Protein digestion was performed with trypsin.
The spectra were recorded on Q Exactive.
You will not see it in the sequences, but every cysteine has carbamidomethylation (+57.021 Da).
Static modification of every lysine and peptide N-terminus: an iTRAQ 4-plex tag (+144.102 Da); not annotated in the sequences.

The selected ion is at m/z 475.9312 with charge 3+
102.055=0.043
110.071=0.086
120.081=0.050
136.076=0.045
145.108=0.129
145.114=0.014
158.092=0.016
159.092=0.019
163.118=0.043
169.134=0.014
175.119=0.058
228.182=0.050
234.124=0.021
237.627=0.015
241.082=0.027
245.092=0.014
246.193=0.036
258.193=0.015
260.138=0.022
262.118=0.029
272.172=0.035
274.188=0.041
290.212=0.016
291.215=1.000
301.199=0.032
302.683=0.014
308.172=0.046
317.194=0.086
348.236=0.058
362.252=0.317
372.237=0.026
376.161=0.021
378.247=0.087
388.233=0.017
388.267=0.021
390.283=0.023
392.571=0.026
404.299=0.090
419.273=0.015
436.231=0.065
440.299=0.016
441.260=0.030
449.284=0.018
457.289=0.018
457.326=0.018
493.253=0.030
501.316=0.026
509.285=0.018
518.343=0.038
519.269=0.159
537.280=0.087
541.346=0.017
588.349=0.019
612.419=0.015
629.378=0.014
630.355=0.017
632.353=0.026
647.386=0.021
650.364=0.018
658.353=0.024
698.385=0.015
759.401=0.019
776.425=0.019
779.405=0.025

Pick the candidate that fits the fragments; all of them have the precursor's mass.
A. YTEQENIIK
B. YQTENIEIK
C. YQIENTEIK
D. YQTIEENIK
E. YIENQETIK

D
b and y ions that find a matching peak: 4 for A, 5 for B, 4 for C, 10 for D and 3 for E.

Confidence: firm
Interpreted peaks: {"immonium E": 102.055, "immonium Y": 136.076, "tag ion": 145.108, "y1-NH3": 274.188, "y1": 291.215, "b1": 308.172, "y2": 404.299, "b2": 436.231, "y3-NH3": 501.316, "a3": 509.285, "y3": 518.343, "b3-H2O": 519.269, "b3": 537.280, "y4-H2O": 629.378, "y4-NH3": 630.355, "b4-H2O": 632.353, "y4": 647.386, "b4": 650.364, "y5-NH3": 759.401, "y5": 776.425, "b5": 779.405}